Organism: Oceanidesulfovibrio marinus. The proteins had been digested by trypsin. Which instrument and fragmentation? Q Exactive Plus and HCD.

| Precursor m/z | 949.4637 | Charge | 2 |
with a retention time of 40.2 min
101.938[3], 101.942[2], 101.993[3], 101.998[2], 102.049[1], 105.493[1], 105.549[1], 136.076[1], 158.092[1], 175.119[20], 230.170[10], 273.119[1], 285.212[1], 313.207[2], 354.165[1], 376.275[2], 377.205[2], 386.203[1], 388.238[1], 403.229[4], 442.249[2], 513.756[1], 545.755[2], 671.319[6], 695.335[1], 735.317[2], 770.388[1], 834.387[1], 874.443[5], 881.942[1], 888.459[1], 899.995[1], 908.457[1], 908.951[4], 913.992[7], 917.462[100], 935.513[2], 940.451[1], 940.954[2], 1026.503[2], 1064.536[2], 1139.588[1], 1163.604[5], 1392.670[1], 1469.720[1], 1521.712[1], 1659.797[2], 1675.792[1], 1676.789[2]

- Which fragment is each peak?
  136.076: immonium Y; 158.092: y1-NH3; 175.119: y1; 230.170: whole tag; 273.119: y2-NH3; 377.205: b1; 386.203: y3-NH3; 403.229: y3; 442.249: b2-CH4SO; 671.319: b4-CH4SO; 695.335: y5; 735.317: b4; 770.388: b5-CH4SO; 834.387: b5; 917.462: precursor-CH4SO²⁺; 940.451: precursor-H2O²⁺; 940.954: precursor-NH3²⁺; 1026.503: b8-CH4SO; 1064.536: y9; 1139.588: b9-CH4SO; 1163.604: y10; 1392.670: y12; 1521.712: y13; 1659.797: b13-CH4SO

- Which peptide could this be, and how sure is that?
  (+229.16)-M(+15.99)ENDVANAIYELDR
Confidence: confident

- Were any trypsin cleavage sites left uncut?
  None were missed.

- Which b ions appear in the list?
  b1, b4 and b5.

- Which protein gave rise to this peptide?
  Fumarate reductase iron-sulfur subunit (DQK91_19495, A0A6P1ZFC1), residues 136 to 149.

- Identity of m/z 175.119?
  mz=175.119; ion=y1; description=the last residue (R), charge 1+